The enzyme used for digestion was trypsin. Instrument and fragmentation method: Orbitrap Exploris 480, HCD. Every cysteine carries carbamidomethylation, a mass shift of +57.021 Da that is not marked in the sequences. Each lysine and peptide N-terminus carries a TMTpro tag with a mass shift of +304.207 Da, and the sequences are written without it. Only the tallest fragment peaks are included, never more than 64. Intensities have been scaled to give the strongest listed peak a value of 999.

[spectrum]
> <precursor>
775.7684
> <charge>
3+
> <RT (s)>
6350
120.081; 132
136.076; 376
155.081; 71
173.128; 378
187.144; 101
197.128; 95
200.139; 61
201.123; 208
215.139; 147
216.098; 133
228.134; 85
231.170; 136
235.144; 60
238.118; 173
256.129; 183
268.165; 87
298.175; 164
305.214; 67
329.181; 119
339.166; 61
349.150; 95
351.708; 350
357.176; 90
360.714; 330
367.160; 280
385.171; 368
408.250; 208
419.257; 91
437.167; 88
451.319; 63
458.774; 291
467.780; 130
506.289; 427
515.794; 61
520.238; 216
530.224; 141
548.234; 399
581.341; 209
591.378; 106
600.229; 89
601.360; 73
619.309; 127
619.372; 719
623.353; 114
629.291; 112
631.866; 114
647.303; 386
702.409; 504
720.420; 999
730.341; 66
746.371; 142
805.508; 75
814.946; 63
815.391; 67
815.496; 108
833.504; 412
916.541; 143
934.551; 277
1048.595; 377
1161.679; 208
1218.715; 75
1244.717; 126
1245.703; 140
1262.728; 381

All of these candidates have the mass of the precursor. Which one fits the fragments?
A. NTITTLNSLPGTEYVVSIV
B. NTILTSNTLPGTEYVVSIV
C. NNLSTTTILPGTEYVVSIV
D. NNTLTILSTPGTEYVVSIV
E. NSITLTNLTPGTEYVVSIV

(E)
Number of matched b and y ions: 3 for A, 5 for B, 3 for C, 4 for D and 10 for E.

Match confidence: high, 99%
Fragment matches: Imm-Y at 136.076, int PG at 155.081, int SI-CO at 173.128, int IT-CO at 187.144, int IT-H2O at 197.128, int NL-CO at 200.139, int SI at 201.123, int IT at 215.139, int TN at 216.098, int NL at 228.134, y2+ at 231.170, int TPG-H2O at 238.118, int TPG at 256.129, cleaved tag at 305.214, int LTN at 329.181, int TPGT at 357.176, int PGTE at 385.171, b1+ at 419.257, b2+ at 506.289, int PGTEY at 548.234, a3+ at 591.378, b3-H2O+ at 601.360, b3+ at 619.372, int PGTEYV at 647.303, b4-H2O+ at 702.409, b4+ at 720.420, a5+ at 805.508, b5-H2O+ at 815.496, b5+ at 833.504, b6-H2O+ at 916.541, b6+ at 934.551, b7+ at 1048.595, b8+ at 1161.679, b9-H2O+ at 1244.717, b9-NH3+ at 1245.703, b9+ at 1262.728